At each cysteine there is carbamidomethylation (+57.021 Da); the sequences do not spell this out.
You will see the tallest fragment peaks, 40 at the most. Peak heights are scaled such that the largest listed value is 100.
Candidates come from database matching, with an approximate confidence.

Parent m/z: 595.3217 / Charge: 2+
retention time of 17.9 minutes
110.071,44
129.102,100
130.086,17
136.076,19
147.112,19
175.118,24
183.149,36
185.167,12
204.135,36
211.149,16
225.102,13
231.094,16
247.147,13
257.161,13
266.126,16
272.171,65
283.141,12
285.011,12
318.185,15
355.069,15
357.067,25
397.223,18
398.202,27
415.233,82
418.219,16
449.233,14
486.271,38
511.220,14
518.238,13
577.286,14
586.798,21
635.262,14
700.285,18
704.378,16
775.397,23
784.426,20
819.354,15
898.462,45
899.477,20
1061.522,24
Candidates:
* KYNGIQAPNGK | 0.99
Mods: none; Chemical formula: C52H84N16O16; Mass error: +3.1 ppm; Intensity explained: 50%; Bonds covered: 7 of 10; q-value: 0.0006; Measured neutral mass: 1188.629 Da; Order not fixed by the main ion series: G4-Q6, P8-N9
Identified fragments:
ion	m/z
y1+	147.112
y2+	204.135
y4+	415.233
y5+	486.271
y8+	784.426
y9+	898.462
y10+	1061.522
b6+	704.378
b7+	775.397
y1-H2O+	129.102
y1-NH3+	130.086
y4-NH3+	398.202
precursor-NH3++	586.798
int(APN)	283.141
Y immonium	136.076

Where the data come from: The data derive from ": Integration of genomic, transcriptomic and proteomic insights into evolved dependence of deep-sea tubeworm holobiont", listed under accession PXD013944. Protease: trypsin. Measured on LTQ Orbitrap.